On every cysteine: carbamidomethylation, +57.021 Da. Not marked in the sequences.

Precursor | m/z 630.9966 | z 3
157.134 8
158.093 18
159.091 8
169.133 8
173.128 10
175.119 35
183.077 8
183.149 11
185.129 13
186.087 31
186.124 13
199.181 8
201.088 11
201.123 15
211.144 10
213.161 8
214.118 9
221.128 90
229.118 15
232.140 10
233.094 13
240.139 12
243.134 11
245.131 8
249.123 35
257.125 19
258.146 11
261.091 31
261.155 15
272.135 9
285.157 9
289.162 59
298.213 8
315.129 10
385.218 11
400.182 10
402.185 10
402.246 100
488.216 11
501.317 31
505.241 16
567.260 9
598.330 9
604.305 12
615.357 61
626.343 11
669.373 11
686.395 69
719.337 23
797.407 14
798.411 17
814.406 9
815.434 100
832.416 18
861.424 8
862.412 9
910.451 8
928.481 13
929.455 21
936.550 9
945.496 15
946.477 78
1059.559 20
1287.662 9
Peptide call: TFANAVDLLMEANVIGGR [confident, 99%]
Elemental formula: C82H135N23O26S
Theoretical neutral mass: 1889.9669 Da
Precursor mass error: +0.5 ppm
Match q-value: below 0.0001
Source protein: Argininosuccinate synthase (argG, Q1LAP1)
Taxon: Cupriavidus metallidurans
Precursor neutral mass: 1889.968 Da
Assignments:
ion	m/z
y4	402.246
y8	815.434
a2	221.128
y9	946.477
y7	686.395
y6	615.357
y3	289.162
b2	249.123
y1	175.119
y5	501.317
int(ME)	261.091
int(AN)	186.087
b7	719.337
y9-NH3	929.455
y10	1059.559
int(ANA)	257.125
b8	832.416
y1-NH3	158.093
y8-NH3	798.411
b5	505.241
int(DL-CO)	201.123
int(DL)	229.118
b9	945.496
int(ME-CO)	233.094
b9-NH3	928.481
int(NV-CO)	186.124
b6	604.305
b5-NH3	488.216
int(EA)	201.088
y7-NH3	669.373
y4-NH3	385.218
int(NAVD)	400.182
y2	232.140
int(EAN)	315.129
y6-NH3	598.330
y12	1287.662
b8-H2O	814.406
y3-NH3	272.135
int(NV)	214.118
int(NAV)	285.157
int(VI)	213.161
int(LM)	245.131
int(EA-H2O)	183.077

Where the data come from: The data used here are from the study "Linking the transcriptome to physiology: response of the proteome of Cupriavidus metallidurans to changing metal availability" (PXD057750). Organism(s): Cupriavidus metallidurans CH34. Recorded for this sample: medium: Tris-buffered mineral salt medium with sodium gluconate. Digestion of the proteins employed trypsin. Measured on Orbitrap Exploris 480 (HCD).